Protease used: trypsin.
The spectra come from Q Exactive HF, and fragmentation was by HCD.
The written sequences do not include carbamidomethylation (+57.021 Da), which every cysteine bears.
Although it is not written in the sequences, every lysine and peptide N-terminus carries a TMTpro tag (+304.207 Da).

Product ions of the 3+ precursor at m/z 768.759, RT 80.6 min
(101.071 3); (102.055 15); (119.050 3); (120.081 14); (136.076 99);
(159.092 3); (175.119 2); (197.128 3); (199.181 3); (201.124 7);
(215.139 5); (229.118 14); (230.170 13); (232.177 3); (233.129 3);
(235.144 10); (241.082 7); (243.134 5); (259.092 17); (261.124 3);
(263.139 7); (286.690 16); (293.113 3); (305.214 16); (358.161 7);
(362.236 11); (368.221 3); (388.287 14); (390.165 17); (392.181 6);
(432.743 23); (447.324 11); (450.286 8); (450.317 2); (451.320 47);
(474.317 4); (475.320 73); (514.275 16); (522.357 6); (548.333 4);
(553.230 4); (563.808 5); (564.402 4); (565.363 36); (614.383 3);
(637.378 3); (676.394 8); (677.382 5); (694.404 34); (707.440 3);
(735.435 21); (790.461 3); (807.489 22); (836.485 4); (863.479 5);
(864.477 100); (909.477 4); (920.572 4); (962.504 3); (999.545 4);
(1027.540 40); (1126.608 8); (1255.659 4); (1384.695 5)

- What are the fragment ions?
  y1 +K at 451.320, y2 +N at 565.363, y3 +E at 694.404, y4 +L at 807.489, y5 +I at 920.572, b1 +G at 362.236, b2 +I at 475.320, b4 +PY at 735.435, b5 +E at 864.477, b6 +Y at 1027.540, b7 +V at 1126.608, b8 +E at 1255.659, b9 +E at 1384.695, y2-NH3 at 548.333, y3-H2O at 676.394, y3-NH3 at 677.382, y4-NH3 at 790.461, a2 at 447.324, a4 at 707.440, a5 at 836.485, a6 at 999.545, internal VE-CO at 201.124, internal EI-CO at 215.139, internal VE at 229.118, internal PY-CO at 233.129, internal YV-CO at 235.144, internal EE-H2O at 241.082, internal EI at 243.134, internal EE at 259.092, internal PY at 261.124, internal YV at 263.139, internal YE at 293.113, internal VEE at 358.161, internal PYE at 390.165, internal EYV at 392.181, internal PYEY at 553.230, imm E at 102.055, imm Y at 136.076, cleaved tag at 305.214

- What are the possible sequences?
  GIPYEYVEEILENK 99%

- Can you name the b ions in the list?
  b1, b2, b4, b5, b6, b7, b8 and b9.

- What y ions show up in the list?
  y1, y2, y3, y4 and y5.

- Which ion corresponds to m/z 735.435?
  That's b4 at m/z 735.435, in other words the first 4 residues (GIPY), charge 1+.